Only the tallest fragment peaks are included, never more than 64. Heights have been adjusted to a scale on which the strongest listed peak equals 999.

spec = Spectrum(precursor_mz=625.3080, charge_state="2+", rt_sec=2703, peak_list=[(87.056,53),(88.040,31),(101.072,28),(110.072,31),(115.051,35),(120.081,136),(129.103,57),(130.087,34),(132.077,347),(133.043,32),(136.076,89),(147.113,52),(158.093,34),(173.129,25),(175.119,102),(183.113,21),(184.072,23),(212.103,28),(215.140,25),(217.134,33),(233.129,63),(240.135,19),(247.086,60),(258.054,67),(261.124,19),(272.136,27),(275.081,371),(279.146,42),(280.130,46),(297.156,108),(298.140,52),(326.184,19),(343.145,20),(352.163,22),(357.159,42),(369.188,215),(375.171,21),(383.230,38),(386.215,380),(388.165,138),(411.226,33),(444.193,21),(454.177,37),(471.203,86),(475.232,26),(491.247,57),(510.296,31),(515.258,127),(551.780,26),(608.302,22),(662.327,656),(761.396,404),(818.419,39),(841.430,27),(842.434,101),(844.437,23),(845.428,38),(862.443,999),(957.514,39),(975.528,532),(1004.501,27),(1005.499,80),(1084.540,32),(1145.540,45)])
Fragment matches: 175.119 = y(1), 386.215 = y(3), 515.258 = y(4), 662.327 = y(5), 761.396 = y(6), 862.443 = y(7), 975.528 = y(8), 275.081 = b(2), 388.165 = b(3), 158.093 = y(1)-NH3, 272.136 = y(2)-NH3, 369.188 = y(3)-NH3, 844.437 = y(7)-H2O, 957.514 = y(8)-H2O, 258.054 = b(2)-NH3, 471.203 = b(4)-H2O, 87.056 = a(1), 247.086 = a(2), 212.103 = PN internal, 215.140 = LT internal, 357.159 = C[+57.0215]LT-H2O internal, 375.171 = C[+57.0215]LT internal, 120.081 = imm(F), 133.043 = imm(C(cam))
Putative IDs:
* NC[+57.0215]LTVFEPNR, probability 90%
Mods: carbamidomethylation on C2
Formula: C53H84N16O17S
Monoisotopic mass: 1248.5921 Da
Error: +7.5 ppm
Matched intensity: 71%
Bonds covered: 7 of 9
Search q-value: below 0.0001
Precursor neutral mass: 1248.601 Da

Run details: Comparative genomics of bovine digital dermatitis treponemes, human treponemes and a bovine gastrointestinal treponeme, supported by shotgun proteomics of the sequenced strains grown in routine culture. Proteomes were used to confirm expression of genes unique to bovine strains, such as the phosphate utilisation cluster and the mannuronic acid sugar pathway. Sample details: organism: Treponema phagedenis; material: cell pellet. Digested with trypsin. These spectra were measured on Q Exactive.